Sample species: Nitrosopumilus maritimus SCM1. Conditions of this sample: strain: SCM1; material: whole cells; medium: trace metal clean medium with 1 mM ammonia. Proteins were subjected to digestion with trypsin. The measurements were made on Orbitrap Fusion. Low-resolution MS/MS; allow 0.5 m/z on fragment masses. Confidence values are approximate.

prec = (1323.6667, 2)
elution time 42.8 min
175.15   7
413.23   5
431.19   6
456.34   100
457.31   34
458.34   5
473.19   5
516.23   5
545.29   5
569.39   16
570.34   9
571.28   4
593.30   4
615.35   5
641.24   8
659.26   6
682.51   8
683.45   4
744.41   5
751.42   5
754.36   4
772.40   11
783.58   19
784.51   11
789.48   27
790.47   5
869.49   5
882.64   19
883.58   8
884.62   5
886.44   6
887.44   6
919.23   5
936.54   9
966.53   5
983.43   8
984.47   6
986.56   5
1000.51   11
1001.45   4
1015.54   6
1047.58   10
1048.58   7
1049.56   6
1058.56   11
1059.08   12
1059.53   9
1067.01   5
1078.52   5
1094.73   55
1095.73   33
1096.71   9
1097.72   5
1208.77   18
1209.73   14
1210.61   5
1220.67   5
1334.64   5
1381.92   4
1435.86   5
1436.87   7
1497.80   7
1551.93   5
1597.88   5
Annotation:
431.19	b4-H2O+
545.29	b5-H2O+
593.30	y5+
751.42	a7+
772.40	y7-NH3+
789.48	y7+
790.47	y7+ iso1
936.54	y8+
1220.67	y11+
1334.64	y12+
1497.80	y13+
1597.88	b15+
Candidate sequences:
  FTVTNSEGTIVYNGNLFPVNGQFK, probability 0.90
Mods: none; Monoisotopic mass: 2645.3126 Da; Mass error: +2.4 ppm; Bond coverage: 7 of 23; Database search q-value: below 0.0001